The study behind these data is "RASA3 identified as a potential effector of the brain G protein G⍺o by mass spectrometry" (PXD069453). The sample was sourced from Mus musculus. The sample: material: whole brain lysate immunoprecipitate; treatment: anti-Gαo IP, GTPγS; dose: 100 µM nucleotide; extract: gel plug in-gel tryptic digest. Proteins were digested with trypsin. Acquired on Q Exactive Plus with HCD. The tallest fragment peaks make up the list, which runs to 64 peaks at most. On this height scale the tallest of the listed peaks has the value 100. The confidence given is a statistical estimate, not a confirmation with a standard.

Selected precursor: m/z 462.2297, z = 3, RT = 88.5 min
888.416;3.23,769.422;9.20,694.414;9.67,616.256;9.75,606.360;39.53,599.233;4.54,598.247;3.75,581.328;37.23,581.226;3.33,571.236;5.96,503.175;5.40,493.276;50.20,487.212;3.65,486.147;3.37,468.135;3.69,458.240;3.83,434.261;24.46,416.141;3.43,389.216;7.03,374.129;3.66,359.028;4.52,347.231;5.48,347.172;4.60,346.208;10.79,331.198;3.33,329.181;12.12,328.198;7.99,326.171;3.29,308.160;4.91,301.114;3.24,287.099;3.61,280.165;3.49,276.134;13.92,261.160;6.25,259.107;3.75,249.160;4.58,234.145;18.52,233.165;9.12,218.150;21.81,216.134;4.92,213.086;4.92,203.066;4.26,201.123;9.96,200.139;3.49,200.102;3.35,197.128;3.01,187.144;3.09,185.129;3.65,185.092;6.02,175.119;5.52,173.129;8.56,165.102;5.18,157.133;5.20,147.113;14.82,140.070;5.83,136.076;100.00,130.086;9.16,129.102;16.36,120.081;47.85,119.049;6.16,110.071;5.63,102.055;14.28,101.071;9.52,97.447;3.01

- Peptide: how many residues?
  It contains 12 residues.

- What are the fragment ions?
  147.113 -> y1 +K | 218.150 -> y2 +A | 346.208 -> y3 +Q | 493.276 -> y4 +F | 606.360 -> y5 +L | 769.422 -> y6 +Y | 201.123 -> b2 +LS | 487.212 -> b5 +DGN | 616.256 -> b6 +E | 129.102 -> y1-18 | 130.086 -> y1-17 | 200.139 -> y2-18 | 328.198 -> y3-18 | 329.181 -> y3-17 | 598.247 -> b6-18 | 599.233 -> b6-17 | 173.129 -> a2 | 200.102 -> internal QA | 203.066 -> internal SD | 233.165 -> internal LF-28 | 261.160 -> internal LF | 276.134 -> internal FQ | 287.099 -> internal DGN | 301.114 -> internal GNE | 347.172 -> internal FQA | 374.129 -> internal SDGN | 389.216 -> internal LFQ | 416.141 -> internal DGNE | 101.071 -> immonium Q | 102.055 -> immonium E | 120.081 -> immonium F | 136.076 -> immonium Y

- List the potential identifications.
  #1 LSDGNEYLFQAK | near certain

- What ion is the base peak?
  m/z 136.076 is labelled immonium Y, which refers to the immonium ion of tyrosine.

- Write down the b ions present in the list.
  b2, b5 and b6.

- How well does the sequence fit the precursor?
  The deviation from the calculated m/z of 462.2296 is +0.2 ppm.

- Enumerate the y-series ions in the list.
  y1, y2, y3, y4, y5 and y6.